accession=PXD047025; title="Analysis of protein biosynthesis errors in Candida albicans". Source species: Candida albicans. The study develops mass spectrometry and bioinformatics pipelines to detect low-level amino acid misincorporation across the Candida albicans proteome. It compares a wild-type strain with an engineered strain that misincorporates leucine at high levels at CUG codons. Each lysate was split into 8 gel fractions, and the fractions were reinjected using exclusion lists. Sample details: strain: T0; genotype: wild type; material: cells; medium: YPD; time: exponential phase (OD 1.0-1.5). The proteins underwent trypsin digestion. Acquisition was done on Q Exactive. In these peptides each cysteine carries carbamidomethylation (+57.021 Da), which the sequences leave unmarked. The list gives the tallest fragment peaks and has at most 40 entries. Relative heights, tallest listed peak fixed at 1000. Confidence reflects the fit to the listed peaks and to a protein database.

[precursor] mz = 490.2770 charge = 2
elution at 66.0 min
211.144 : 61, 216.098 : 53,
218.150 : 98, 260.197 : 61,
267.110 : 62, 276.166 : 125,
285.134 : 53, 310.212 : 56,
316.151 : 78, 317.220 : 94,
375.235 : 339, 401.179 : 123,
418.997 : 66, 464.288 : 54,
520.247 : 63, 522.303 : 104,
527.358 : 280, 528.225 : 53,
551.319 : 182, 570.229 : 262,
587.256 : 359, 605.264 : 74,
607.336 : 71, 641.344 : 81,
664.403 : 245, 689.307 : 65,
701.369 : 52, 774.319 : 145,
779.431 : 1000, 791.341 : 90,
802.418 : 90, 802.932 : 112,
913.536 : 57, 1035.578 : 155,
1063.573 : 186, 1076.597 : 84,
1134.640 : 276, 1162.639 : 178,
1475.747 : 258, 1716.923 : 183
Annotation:
  260.197 y(2)
  464.288 y(4)
  551.319 y(5)
  276.166 y(5)(2+)
  664.403 y(6)
  779.431 y(7)
  316.151 b(3)
Interpretation: SLDLSGFLK
Assignment confidence: very strong
Lower-ranked matches: none
Formula: C45H74N10O14 | Monoisotopic mass: 978.5386 Da | Backbone bonds with an ion: 5 of 8 | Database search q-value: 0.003 | Source protein: Aspartate aminotransferase (AAT21, Q59N40) | Protein positions: 160-168 | Taxon: Candida albicans | Neutral mass: 978.539 Da
Probable second peptide in the scan: WREDFGVNTILKDFHYEEKPIVAK, 6+, precursor 489.93. Ions: y(2) 218.150, y(3) 317.220, y(5) 527.358, b(4) 587.256, y(8) 913.536, y(9) 1076.597, y(12) 1475.747